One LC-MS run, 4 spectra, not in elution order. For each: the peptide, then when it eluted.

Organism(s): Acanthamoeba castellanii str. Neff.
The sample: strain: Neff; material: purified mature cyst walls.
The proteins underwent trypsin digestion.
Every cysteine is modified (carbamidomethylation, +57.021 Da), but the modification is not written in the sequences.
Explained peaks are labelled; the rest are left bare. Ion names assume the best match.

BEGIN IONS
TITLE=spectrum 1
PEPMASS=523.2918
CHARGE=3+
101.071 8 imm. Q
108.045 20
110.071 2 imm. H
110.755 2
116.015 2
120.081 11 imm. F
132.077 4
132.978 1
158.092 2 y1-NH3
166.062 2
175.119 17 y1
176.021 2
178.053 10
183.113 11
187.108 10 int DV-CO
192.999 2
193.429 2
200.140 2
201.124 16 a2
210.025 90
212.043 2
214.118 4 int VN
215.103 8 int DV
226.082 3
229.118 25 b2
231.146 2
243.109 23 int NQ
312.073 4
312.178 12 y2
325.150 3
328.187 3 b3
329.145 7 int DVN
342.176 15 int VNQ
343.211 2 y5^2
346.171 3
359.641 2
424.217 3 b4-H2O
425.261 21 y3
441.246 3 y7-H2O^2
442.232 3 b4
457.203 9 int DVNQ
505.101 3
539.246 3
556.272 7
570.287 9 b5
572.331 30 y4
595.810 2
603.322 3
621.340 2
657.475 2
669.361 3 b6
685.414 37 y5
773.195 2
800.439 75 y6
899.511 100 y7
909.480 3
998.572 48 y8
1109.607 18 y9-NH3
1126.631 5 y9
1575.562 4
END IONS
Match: IDVNQVVDLFLHR - high
tR = 40.2 min

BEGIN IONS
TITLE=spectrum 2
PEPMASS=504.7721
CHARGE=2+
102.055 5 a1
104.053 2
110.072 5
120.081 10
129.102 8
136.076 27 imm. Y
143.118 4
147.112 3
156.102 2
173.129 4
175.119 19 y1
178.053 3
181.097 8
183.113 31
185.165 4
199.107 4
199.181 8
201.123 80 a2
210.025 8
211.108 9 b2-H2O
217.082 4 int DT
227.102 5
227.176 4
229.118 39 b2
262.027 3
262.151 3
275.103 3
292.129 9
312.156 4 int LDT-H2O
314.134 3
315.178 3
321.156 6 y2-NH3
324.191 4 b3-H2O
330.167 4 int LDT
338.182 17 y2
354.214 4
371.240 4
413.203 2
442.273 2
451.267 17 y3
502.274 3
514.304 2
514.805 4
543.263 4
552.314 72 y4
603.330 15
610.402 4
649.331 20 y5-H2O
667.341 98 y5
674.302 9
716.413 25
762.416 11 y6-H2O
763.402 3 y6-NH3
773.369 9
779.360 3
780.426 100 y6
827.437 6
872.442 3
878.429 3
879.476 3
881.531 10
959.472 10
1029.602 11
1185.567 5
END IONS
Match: EVLDTLYR - high
tR = 24.4 min

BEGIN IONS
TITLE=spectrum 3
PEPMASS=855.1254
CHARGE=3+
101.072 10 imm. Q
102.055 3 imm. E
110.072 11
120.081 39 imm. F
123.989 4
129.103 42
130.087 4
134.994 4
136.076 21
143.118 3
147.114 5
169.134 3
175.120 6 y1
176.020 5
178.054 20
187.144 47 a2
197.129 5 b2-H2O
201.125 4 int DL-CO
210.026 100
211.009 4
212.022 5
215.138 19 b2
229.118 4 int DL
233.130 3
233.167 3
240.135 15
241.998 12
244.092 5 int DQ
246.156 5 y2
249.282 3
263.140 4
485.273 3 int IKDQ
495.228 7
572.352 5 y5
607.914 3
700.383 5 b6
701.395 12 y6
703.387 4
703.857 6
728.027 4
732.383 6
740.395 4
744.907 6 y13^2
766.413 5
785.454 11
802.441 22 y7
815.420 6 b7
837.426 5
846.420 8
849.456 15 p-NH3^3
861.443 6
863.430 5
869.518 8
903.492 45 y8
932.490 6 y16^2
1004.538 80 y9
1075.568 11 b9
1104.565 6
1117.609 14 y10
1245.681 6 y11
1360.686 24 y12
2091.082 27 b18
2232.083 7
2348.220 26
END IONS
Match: TIEKDLDFIKDQITTTEVNIAR - high
tR = 35.5 min

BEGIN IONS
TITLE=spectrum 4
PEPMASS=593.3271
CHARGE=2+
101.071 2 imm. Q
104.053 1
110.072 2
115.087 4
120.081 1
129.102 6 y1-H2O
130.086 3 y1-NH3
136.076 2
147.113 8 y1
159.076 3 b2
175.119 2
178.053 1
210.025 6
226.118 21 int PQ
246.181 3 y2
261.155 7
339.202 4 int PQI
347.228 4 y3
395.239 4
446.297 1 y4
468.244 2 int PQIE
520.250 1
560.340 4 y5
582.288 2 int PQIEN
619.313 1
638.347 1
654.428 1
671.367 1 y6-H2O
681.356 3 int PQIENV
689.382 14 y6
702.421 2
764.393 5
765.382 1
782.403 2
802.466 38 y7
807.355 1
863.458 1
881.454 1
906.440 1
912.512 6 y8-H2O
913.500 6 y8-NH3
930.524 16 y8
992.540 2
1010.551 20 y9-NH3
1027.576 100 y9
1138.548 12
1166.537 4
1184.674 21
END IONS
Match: SAPQIENVTVK - high
tR = 20.4 min